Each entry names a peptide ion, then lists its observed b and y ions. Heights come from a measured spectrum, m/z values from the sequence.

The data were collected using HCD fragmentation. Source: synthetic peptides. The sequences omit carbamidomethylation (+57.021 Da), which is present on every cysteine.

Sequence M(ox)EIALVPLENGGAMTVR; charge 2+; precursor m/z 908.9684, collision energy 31
{1144.578, 100} y11
{390.169, 23} b3
{461.206, 23} b4
{277.085, 16} b2
{1243.646, 15} y12
{1427.767, 11} y14
{574.291, 10} b5
{1356.730, 8} y13
{175.119, 6} y1
{805.398, 5} y8
{673.359, 4} b6
{934.441, 2} y9
{572.793, 2} y11^2+
{1047.525, 1} y10
{1540.852, 1} y15
{375.235, 1} y3

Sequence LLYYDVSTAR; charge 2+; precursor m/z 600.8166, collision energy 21
{974.458, 100} y8
{227.175, 63} b2
{811.394, 44} y7
{487.733, 38} y8^2+
{648.331, 30} y6
{390.239, 20} b3
{434.236, 14} y4
{533.304, 9} y5
{544.275, 6} y9^2+
{1087.542, 6} y9
{347.204, 4} y3
{668.329, 4} b5
{553.302, 4} b4
{767.397, 3} b6
{246.156, 1} y2
{175.119, 1} y1
{854.429, 1} b7
{406.201, 1} y7^2+
{1026.514, 1} b9
{955.477, 1} b8

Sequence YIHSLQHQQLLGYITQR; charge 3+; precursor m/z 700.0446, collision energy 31
{737.394, 100} y6
{850.478, 67} y7
{568.286, 53} b9^2+
{911.490, 48} y15^2+
{963.562, 35} y8
{842.960, 34} y14^2+
{414.214, 30} b3
{1091.621, 29} y9
{624.828, 20} b10^2+
{504.257, 19} b8^2+
{680.373, 17} y5
{517.309, 14} y4
{404.225, 14} y3
{678.873, 13} y11^2+
{277.155, 11} b2
{1219.679, 10} y10
{175.119, 10} y1
{681.370, 10} b11^2+
{742.388, 9} b6
{879.447, 9} b7
{799.444, 7} y13^2+
{1356.738, 6} y11
{1007.506, 5} b8
{501.246, 5} b4
{709.881, 5} b12^2+
{303.178, 4} y2
{440.227, 4} b7^2+
{614.330, 4} b5
{1135.564, 3} b9
{369.201, 2} y6^2+
{1484.797, 1} y12
{742.902, 1} y12^2+
{791.412, 1} b13^2+

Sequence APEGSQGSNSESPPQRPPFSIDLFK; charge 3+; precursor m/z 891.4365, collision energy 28
{169.097, 100} b2
{294.181, 94} y2
{1052.029, 89} y19^2+
{771.427, 73} y13^2+
{298.140, 70} b3
{147.113, 69} y1
{814.943, 68} y14^2+
{407.265, 65} y3
{1188.085, 51} y22^2+
{570.252, 48} b6
{522.292, 47} y4
{1063.582, 42} y9
{1190.064, 38} b23^2+
{1159.574, 37} y21^2+
{1116.058, 35} y20^2+
{980.002, 29} y17^2+
{1133.522, 28} b22^2+
{879.465, 27} y15^2+
{442.193, 25} b5
{1541.848, 19} y13

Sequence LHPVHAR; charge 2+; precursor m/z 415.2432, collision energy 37
{579.336, 100} y5
{251.150, 50} b2
{175.119, 47} y1
{383.215, 12} y3
{482.283, 7} y4
{246.156, 5} y2
{290.172, 2} y5^2+

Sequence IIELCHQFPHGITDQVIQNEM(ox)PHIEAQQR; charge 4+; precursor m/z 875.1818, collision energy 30
{978.512, 100} y8
{227.175, 85} b2
{356.218, 75} b3
{489.759, 71} y8^2+
{631.316, 69} y5
{895.438, 57} b15^2+
{944.972, 55} b16^2+
{666.830, 53} b11^2+
{831.409, 50} b14^2+
{805.391, 43} y13^2+
{744.400, 42} y6
{502.273, 37} y4
{1041.519, 37} b8
{638.319, 28} b10^2+
{723.372, 28} b12^2+
{441.233, 27} y7^2+
{773.895, 24} b13^2+
{175.119, 23} y1
{881.459, 23} y7
{854.925, 22} y14^2+
{894.450, 21} b7
{1010.475, 21} y25^3+
{684.820, 20} y11^2+
{766.392, 20} b6
{1026.992, 19} y17^2+
{1229.101, 19} y21^2+
{787.385, 18} y20^3+
{1001.514, 17} b17^2+
{957.131, 17} y24^3+
{748.849, 17} y12^2+
{1112.045, 16} y19^2+
{819.736, 15} y21^3+
{563.277, 14} y9^2+
{1125.547, 13} y9
{469.302, 13} b4
{1368.632, 12} y11
{431.236, 12} y3
{976.468, 12} y16^2+
{868.759, 10} y22^3+
{1065.544, 10} b18^2+
{629.333, 10} b5
{911.445, 10} y23^3+
{791.727, 9} b20^3+
{1048.170, 9} y26^3+
{627.798, 9} y10^2+
{303.178, 7} y2
{1496.691, 7} y12
{1180.574, 6} y20^2+
{1302.635, 6} y22^2+
{1275.630, 6} b10
{1187.086, 6} b20^2+
{597.294, 5} b15^3+
{1609.775, 5} y13
{748.713, 5} b19^3+
{1122.565, 5} b19^2+
{1083.534, 5} y18^2+
{918.776, 4} b23^3+
{630.317, 3} b16^3+
{569.789, 2} b9^2+

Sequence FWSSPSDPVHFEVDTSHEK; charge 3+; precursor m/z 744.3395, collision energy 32
{862.400, 100} y15^2+
{949.432, 77} y17^2+
{334.155, 60} b2
{712.844, 60} y12^2+
{1091.500, 44} y9
{1228.559, 37} y10
{614.783, 35} y10^2+
{601.294, 30} y5
{905.916, 30} y16^2+
{1424.680, 27} y12
{944.432, 24} y8
{716.321, 17} y6
{413.214, 14} y3
{770.357, 13} y13^2+
{813.873, 12} y14^2+
{815.389, 11} y7
{1042.471, 11} y18^2+
{500.246, 9} y4
{276.155, 8} y2
{421.187, 7} b3
{1042.953, 7} b18^2+
{1327.628, 7} y11
{147.113, 6} y1

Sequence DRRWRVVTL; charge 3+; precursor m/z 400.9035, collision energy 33
{132.102, 100} y1
{233.150, 46} y2
{214.622, 29} b3^2+
{535.304, 26} b8^2+
{385.712, 26} b5^2+
{484.780, 22} b7^2+
{435.246, 19} b6^2+
{773.467, 13} y6
{465.288, 8} y7^2+
{272.135, 8} b2
{428.236, 6} b3
{587.388, 4} y5
{307.662, 3} b4^2+

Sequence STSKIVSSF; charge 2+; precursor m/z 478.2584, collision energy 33
{166.086, 100} y1
{253.118, 43} y2
{517.298, 19} b5
{189.087, 18} b2
{767.430, 17} y7
{616.366, 13} b6
{703.398, 10} b7
{404.214, 9} b4
{340.150, 5} y3
{790.430, 3} b8
{680.398, 3} y6
{552.303, 2} y5
{395.719, 2} b8^2+
{439.219, 2} y4

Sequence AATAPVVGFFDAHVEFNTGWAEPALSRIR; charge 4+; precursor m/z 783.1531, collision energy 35
{244.129, 100} b3
{1260.625, 64} y22^2+
{873.775, 63} y23^3+
{406.759, 62} y7^2+
{840.752, 56} y22^3+
{1310.159, 49} y23^2+
{923.484, 49} y16^2+
{1027.532, 47} y18^2+
{873.950, 46} y15^2+
{143.081, 44} b2
{992.013, 39} y17^2+
{1158.580, 34} y20^2+
{812.510, 32} y7
{939.149, 29} y25^3+
{175.119, 28} y1
{809.428, 27} y14^2+
{1085.045, 26} y19^2+
{772.722, 19} y20^3+
{315.166, 18} b4
{661.678, 17} y17^3+
{1232.114, 16} y21^2+
{685.357, 13} y18^3+
{735.894, 13} y13^2+
{821.745, 12} y21^3+
{906.798, 10} y24^3+
{506.799, 10} y9^2+
{678.873, 9} y12^2+
{628.349, 8} y11^2+
{1359.693, 8} y24^2+
{723.699, 8} y19^3+
{599.838, 6} y10^2+
{471.280, 6} y8^2+
{941.553, 5} y8
{1012.590, 5} y9
{288.203, 4} y2
{412.219, 3} b5
{1076.541, 3} b11
{1255.691, 2} y11
{531.336, 2} y4
{511.287, 2} b6
{644.420, 2} y5
{444.304, 1} y3

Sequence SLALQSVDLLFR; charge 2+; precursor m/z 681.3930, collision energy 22
{849.483, 100} y7
{977.541, 87} y8
{272.160, 87} b3
{663.382, 46} y5
{385.245, 46} b4
{201.123, 36} b2
{581.335, 35} y10^2+
{762.451, 29} y6
{322.187, 28} y2
{545.816, 27} y9^2+
{1161.663, 26} y10
{513.303, 26} b5
{1090.625, 24} y9
{435.271, 16} y3
{489.274, 13} y8^2+
{548.355, 10} y4
{175.119, 9} y1
{600.335, 7} b6
{927.515, 7} b9
{699.404, 6} b7
{1040.599, 6} b10
{637.877, 4} y11^2+
{814.430, 4} b8

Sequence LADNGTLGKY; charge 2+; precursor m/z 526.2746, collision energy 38
{367.198, 100} y3
{185.128, 92} b2
{867.421, 81} y8
{938.458, 72} y9
{310.176, 52} y2
{480.282, 50} y4
{752.394, 40} y7
{638.351, 39} y6
{182.081, 32} y1
{300.155, 18} b3
{581.329, 17} y5
{572.267, 6} b6
{471.220, 4} b5

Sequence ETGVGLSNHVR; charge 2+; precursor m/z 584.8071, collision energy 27
{782.427, 100} y7
{612.321, 37} y5
{938.517, 27} y9
{469.762, 26} y9^2+
{391.717, 17} y7^2+
{520.286, 16} y10^2+
{725.405, 15} y6
{288.119, 15} b3
{175.119, 9} y1
{441.251, 8} y8^2+
{525.289, 7} y4
{881.495, 7} y8
{231.098, 7} b2
{387.187, 6} b4
{274.187, 6} y2
{411.246, 5} y3
{994.495, 3} b10
{363.206, 2} y6^2+
{557.293, 2} b6
{444.209, 2} b5
{895.427, 2} b9

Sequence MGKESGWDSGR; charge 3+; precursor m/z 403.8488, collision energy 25
{539.749, 100} y10^2+
{434.199, 76} y4
{319.172, 43} y3
{893.375, 15} y8
{764.332, 13} y7
{590.260, 8} b6
{232.140, 8} y2
{620.279, 8} y5
{677.300, 7} y6
{388.673, 6} b7^2+
{511.239, 5} y9^2+
{175.119, 4} y1
{217.603, 4} y4^2+
{446.187, 3} b8^2+
{310.643, 3} y5^2+
{189.069, 2} b2
{776.340, 2} b7
{533.239, 1} b5
{317.164, 1} b3
{160.090, 1} y3^2+
{295.634, 1} b6^2+
{891.367, 1} b8
{447.191, 1} y8^2+
{382.670, 1} y7^2+
{267.123, 1} b5^2+